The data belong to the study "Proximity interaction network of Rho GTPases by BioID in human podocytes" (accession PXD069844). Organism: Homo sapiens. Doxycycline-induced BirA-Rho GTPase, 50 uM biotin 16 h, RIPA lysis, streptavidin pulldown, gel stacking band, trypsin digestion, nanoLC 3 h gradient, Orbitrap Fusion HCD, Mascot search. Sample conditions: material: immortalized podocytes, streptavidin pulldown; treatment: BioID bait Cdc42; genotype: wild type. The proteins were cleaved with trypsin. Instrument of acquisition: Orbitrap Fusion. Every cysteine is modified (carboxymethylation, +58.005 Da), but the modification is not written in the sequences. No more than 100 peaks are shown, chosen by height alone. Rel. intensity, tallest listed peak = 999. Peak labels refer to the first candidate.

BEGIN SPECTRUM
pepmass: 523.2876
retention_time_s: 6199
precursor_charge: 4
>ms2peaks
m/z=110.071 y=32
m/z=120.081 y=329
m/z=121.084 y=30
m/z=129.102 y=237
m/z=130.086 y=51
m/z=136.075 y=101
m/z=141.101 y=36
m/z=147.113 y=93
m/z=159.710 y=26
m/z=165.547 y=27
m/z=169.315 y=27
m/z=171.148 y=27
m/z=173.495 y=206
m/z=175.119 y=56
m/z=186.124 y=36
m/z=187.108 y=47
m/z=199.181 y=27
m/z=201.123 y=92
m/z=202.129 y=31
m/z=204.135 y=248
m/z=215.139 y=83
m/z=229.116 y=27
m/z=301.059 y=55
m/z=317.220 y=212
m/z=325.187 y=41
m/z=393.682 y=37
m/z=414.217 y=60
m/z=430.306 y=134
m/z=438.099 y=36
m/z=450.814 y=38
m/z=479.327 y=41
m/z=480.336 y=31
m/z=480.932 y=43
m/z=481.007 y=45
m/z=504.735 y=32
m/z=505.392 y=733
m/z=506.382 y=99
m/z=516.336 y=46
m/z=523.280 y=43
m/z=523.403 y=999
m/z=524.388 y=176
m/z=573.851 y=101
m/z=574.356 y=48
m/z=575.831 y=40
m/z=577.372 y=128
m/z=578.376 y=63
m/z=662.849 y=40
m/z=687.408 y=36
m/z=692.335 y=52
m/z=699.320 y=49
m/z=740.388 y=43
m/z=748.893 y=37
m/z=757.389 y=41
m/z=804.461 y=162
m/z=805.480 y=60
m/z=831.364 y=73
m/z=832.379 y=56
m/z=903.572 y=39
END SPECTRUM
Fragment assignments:
147.113,y_1
204.135,y_2
317.220,y_3
430.306,y_4
577.372,y_5
903.572,y_8
516.336,y_9++
573.851,y_10++
687.408,y_12++
414.217,b_3
831.364,b_7
757.389,b_13++
129.102,y_1-H2O
130.086,y_1-NH3
186.124,y_2-H2O
187.108,y_2-NH3
699.320,b_6-H2O
692.335,b_12-NH3++
110.071,imm. H
120.081,imm. F
136.075,imm. Y
121.084,imm. F 13C
574.356,y_10++ 13C
578.376,y_5 13C
Top candidate: LYHDSTNIDKVNLFILGK
Assignment confidence: 0.99
Modifications: none | Elemental formula: C96H152N24O28 | Mass error: +0.2 ppm | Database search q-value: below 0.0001 | From protein: Rho GTPase-activating protein 5 (ARHGAP5, Q13017) | Protein positions: 586-603 | Organism: Homo sapiens | Neutral mass: 2089.121 Da